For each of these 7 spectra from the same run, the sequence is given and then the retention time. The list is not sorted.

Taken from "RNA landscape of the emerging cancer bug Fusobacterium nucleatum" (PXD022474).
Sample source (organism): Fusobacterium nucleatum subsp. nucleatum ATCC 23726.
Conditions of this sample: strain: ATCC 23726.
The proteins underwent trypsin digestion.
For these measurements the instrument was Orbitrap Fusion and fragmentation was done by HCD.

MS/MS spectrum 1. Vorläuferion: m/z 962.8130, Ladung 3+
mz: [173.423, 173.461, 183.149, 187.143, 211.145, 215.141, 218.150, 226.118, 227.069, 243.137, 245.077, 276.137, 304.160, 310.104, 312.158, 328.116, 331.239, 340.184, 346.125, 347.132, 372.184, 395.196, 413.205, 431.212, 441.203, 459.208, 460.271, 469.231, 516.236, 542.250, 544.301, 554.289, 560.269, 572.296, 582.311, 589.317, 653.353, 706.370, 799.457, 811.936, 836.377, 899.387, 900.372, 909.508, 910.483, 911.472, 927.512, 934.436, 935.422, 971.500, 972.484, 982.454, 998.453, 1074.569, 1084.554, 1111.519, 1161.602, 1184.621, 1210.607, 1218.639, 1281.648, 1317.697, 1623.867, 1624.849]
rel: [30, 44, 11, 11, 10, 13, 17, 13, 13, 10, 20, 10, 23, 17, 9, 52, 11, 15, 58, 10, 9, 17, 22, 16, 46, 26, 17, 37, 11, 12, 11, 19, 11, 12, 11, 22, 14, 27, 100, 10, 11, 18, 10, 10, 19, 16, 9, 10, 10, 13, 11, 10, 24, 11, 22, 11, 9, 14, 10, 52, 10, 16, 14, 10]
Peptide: EDTILVSVM(ox)HANNEVGSFQPIEEIAK (0.99)
Annotation: 218.150 y2, 331.239 y3, 460.271 y4, 589.317 y5, 799.457 y7, 927.512 y8, 1074.569 y9, 1161.602 y10, 1218.639 y11, 1317.697 y12, 245.077 b2, 346.125 b3, 459.208 b4, 572.296 b5, 909.508 y8-H2O, 910.483 y8-NH3, 227.069 b2-H2O, 328.116 b3-H2O, 441.203 b4-H2O, 554.289 b5-H2O, 653.353 b6-H2O, 431.212 a4, 544.301 a5, 183.149 int(PI-CO), 187.143 int(TI-CO), 211.145 int(PI), 215.141 int(TI), 226.118 int(QP), 276.137 int(FQ), 340.184 int(PIE), 469.231 int(PIEE), 582.311 int(PIEEI)
RT: 32.7 min

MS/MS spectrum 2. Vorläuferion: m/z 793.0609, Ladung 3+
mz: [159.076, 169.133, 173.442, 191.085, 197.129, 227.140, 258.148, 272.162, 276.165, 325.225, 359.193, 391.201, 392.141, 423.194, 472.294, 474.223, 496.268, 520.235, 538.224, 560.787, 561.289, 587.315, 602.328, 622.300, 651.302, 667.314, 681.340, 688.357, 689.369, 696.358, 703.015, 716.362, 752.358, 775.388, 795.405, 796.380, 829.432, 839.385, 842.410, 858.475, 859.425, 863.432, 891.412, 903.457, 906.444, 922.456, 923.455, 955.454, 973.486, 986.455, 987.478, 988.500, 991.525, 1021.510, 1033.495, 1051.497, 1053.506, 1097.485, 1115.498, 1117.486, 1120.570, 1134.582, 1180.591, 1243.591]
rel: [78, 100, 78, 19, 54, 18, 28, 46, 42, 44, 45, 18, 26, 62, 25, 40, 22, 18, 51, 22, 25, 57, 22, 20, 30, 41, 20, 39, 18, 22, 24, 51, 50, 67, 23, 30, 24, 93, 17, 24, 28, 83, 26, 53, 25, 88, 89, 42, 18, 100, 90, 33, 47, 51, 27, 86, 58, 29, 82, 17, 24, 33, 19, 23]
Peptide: TGLPVKFDEFKEFSTLDM(ox)EK (0.99)
Annotation: 423.194 y3, 538.224 y4, 651.302 y5, 752.358 y6, 839.385 y7, 986.455 y8, 1115.498 y9, 1243.591 y10, 622.300 y10++, 891.412 y14++, 955.454 y15++, 1053.506 y17++, 159.076 b2, 272.162 b3, 858.475 b8, 1134.582 b10, 696.358 b12++, 1051.497 b18++, 258.148 y2-H2O, 359.193 y3-CH4SO, 474.223 y4-CH4SO, 688.357 y6-CH4SO, 775.388 y7-CH4SO, 922.456 y8-CH4SO, 1097.485 y9-H2O, 923.455 y15-CH4SO++, 1021.510 y17-CH4SO++, 325.225 int(PVK), 391.201 int(KFD), 472.294 int(PVKF), 716.362 int(PVKFDE)
RT: 31.2 min

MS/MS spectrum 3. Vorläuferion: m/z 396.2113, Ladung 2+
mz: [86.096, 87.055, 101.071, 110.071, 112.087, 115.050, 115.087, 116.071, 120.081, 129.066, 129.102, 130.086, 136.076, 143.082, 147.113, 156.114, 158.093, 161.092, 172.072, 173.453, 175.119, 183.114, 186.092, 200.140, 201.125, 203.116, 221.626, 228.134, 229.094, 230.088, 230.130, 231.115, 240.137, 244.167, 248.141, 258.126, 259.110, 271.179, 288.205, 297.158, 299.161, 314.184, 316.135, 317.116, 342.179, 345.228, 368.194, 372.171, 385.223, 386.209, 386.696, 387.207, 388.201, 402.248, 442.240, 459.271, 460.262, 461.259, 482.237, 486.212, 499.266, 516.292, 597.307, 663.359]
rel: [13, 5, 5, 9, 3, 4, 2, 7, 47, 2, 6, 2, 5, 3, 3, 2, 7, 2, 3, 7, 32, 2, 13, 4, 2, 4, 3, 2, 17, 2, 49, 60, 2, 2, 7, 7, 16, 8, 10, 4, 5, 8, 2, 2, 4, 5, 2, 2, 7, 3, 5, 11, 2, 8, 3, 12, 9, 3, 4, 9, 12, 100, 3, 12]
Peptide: QFGGNIR (0.99)
Annotation: 175.119 y1, 288.205 y2, 402.248 y3, 459.271 y4, 516.292 y5, 663.359 y6, 158.093 y1-NH3, 271.179 y2-NH3, 385.223 y3-NH3, 442.240 y4-NH3, 221.626 y4-NH3++, 499.266 y5-NH3, 258.126 b2-H2O, 259.110 b2-NH3, 316.135 b3-NH3, 372.171 b4-H2O, 486.212 b5-H2O, 101.071 a1, 248.141 a2, 387.207 precursor-H2O++, 115.050 int(GG), 172.072 int(GN), 200.140 int(NI-CO), 228.134 int(NI), 229.094 int(GGN), 342.179 int(GGNI), 86.096 immonium L/I, 87.055 immonium N, 112.087 immonium R-NH3, 120.081 immonium F
RT: 21.0 min

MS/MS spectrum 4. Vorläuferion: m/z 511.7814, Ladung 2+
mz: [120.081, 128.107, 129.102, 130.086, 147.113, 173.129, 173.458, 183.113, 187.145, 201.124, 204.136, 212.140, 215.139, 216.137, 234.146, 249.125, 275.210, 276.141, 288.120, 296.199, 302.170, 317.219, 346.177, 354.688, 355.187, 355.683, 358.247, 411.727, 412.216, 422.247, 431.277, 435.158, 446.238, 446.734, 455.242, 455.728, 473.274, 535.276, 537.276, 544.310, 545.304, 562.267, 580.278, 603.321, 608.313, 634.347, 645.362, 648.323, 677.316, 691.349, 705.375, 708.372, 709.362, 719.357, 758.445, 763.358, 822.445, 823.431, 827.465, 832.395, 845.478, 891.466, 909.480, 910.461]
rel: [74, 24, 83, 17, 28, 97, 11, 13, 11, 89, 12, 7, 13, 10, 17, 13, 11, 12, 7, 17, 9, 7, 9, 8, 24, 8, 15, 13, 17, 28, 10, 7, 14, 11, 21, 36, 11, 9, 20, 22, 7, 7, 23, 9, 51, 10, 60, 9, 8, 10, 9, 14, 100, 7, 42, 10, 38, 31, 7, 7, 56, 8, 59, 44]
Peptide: ISLTADM(ox)KK (0.99)
Annotation: 147.113 y1, 275.210 y2, 422.247 y3, 537.276 y4, 608.313 y5, 709.362 y6, 355.187 y6++, 822.445 y7, 411.727 y7++, 909.480 y8, 455.242 y8++, 201.124 b2, 129.102 y1-H2O, 130.086 y1-NH3, 358.247 y3-CH4SO, 473.274 y4-CH4SO, 544.310 y5-CH4SO, 645.362 y6-CH4SO, 691.349 y6-H2O, 346.177 y6-H2O++, 758.445 y7-CH4SO, 845.478 y8-CH4SO, 891.466 y8-H2O, 446.238 y8-H2O++, 446.734 y8-NH3++, 183.113 b2-H2O, 296.199 b3-H2O, 173.129 a2, 187.145 int(LT-CO), 215.139 int(LT), 276.141 int(M(ox)K), 288.120 int(TAD), 435.158 int(TADM(ox))
RT: 19.2 min

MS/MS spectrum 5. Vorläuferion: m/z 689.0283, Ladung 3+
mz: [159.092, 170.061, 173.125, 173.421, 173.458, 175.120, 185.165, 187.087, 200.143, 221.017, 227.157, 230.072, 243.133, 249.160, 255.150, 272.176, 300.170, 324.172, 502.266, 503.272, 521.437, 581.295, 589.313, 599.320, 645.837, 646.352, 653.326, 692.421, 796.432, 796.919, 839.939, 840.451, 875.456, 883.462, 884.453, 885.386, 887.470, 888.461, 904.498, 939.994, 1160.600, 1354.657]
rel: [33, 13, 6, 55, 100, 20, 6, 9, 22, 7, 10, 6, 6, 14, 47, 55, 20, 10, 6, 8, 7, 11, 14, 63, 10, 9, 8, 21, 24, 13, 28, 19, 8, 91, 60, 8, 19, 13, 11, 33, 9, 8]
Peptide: WLSSGPFLC(cam)IPDTIFRR (0.99)
Annotation: 175.120 y1, 692.421 y5, 904.498 y7, 589.313 y9++, 796.432 y13++, 839.939 y14++, 883.462 y15++, 939.994 y16++, 300.170 b2, 888.461 b8, 887.470 y7-NH3, 1160.600 y9-NH3, 272.176 a2, 159.092 immonium W
RT: 36.7 min

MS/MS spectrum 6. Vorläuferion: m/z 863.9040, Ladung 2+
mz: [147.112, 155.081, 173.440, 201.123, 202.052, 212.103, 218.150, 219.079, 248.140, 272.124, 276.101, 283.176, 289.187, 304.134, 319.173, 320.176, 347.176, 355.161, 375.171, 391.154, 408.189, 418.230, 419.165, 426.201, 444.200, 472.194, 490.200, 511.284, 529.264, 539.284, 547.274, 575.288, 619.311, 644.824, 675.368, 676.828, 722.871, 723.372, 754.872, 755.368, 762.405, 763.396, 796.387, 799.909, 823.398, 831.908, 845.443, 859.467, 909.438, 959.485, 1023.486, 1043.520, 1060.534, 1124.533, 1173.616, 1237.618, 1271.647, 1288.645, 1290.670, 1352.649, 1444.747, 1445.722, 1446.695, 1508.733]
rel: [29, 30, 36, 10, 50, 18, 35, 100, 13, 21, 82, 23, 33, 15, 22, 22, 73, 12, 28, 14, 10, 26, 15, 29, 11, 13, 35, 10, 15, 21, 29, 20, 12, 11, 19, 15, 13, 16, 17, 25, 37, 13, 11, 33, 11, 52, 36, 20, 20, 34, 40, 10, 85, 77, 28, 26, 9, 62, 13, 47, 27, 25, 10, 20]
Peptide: AM(ox)GVDITNM(ox)SKEEAAK (0.99)
Annotation: 147.112 y1, 218.150 y2, 289.187 y3, 418.230 y4, 547.274 y5, 675.368 y6, 762.405 y7, 909.438 y8, 1023.486 y9, 1124.533 y10, 1237.618 y11, 619.311 y11++, 1352.649 y12, 676.828 y12++, 1508.733 y14, 754.872 y14++, 219.079 b2, 276.101 b3, 375.171 b4, 490.200 b5, 201.123 y2-NH3, 529.264 y5-H2O, 845.443 y8-CH4SO, 959.485 y9-CH4SO, 1060.534 y10-CH4SO, 1173.616 y11-CH4SO, 1288.645 y12-CH4SO, 644.824 y12-CH4SO++, 722.871 y14-CH4SO++, 155.081 b2-CH4SO, 212.103 b3-CH4SO, 426.201 b5-CH4SO, 472.194 b5-H2O, 539.284 b6-CH4SO, 347.176 a4, 831.908 precursor-CH4SO++, 272.124 int(GVD), 304.134 int(M(ox)GV), 419.165 int(M(ox)GVD), 723.372 y14-CH4SO++ M+1, 755.368 y14++ M+1
RT: 19.1 min

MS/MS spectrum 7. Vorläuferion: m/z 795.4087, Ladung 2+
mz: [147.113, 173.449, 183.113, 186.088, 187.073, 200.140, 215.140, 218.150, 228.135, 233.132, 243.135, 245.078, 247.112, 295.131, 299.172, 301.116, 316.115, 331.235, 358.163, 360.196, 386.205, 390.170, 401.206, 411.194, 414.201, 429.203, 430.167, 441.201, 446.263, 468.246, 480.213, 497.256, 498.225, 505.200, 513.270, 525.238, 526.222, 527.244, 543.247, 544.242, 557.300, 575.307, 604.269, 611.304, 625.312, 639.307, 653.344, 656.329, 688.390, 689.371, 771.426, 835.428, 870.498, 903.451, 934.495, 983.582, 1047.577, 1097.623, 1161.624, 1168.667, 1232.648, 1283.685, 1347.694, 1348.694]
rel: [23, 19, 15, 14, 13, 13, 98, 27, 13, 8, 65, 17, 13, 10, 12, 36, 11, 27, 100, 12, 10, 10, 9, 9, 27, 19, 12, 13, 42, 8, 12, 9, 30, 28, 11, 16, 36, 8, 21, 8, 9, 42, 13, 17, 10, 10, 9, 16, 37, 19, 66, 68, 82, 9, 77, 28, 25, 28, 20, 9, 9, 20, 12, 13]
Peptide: LEDANLVM(ox)IEDLAK (0.99)
Annotation: 147.113 y1, 218.150 y2, 331.235 y3, 446.263 y4, 575.307 y5, 688.390 y6, 835.428 y7, 934.495 y8, 1047.577 y9, 1161.624 y10, 1347.694 y12, 243.135 b2, 358.163 b3, 429.203 b4, 543.247 b5, 656.329 b6, 200.140 y2-H2O, 557.300 y5-H2O, 771.426 y7-CH4SO, 870.498 y8-CH4SO, 983.582 y9-CH4SO, 1097.623 y10-CH4SO, 1168.667 y11-CH4SO, 1283.685 y12-CH4SO, 525.238 b5-H2O, 526.222 b5-NH3, 639.307 b6-NH3, 215.140 a2, 401.206 a4, 186.088 int(AN), 187.073 int(DA), 228.135 int(NL), 245.078 int(ED), 247.112 int(VM(ox)), 299.172 int(ANL), 301.116 int(DAN), 316.115 int(EDA), 360.196 int(LVM(ox)), 390.170 int(M(ox)IE), 414.201 int(DANL), 505.200 int(M(ox)IED), 1348.694 y12 M+1
RT: 32.1 min